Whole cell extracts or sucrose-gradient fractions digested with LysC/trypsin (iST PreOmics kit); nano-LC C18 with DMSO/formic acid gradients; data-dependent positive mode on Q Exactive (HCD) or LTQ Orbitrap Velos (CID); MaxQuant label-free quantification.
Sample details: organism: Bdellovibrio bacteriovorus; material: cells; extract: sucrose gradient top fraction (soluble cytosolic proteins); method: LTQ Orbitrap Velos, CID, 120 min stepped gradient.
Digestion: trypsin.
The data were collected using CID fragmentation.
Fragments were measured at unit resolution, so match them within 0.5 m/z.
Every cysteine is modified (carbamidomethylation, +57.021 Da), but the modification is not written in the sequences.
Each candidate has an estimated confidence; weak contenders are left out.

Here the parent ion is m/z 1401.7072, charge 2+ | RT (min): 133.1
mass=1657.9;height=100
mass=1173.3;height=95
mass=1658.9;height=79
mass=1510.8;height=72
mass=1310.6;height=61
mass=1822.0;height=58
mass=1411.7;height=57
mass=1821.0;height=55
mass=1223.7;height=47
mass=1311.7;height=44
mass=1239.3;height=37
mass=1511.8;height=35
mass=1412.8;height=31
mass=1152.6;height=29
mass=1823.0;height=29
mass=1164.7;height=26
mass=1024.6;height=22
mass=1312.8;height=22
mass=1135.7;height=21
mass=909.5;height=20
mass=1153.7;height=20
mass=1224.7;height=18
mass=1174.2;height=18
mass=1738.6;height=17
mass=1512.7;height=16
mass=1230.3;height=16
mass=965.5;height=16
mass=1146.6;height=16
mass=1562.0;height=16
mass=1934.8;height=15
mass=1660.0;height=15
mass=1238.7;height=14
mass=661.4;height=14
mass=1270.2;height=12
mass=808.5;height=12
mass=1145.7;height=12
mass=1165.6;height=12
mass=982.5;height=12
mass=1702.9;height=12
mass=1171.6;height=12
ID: VVGAMPEANLYFVTSAQDTFNLSSLK (prob. 99%)
Chemical formula: C126H196N30O40S
Theoretical neutral mass: 2801.3946 Da
From protein: ASP external chaperone domain-containing protein (Bd0375, Q6MQT5)
Measured neutral mass: 2801.400 Da
Residues the ladder does not order: V1-A4, P6-L10, N21-K26
What each peak is:
- 661.4: y6
- 808.5: y7
- 909.5: y8
- 965.5: b10-NH3
- 982.5: b10
- 1024.6: y9
- 1145.7: b11
- 1152.6: y10
- 1153.7: y10 isotope
- 1173.3: y21++
- 1223.7: y11
- 1224.7: y11 isotope
- 1238.7: y22++
- 1310.6: y12
- 1311.7: y12 isotope
- 1411.7: y13
- 1412.8: y13 isotope
- 1510.8: y14
- 1511.8: y14 isotope
- 1657.9: y15
- 1658.9: y15 isotope
- 1821.0: y16
- 1822.0: y16 isotope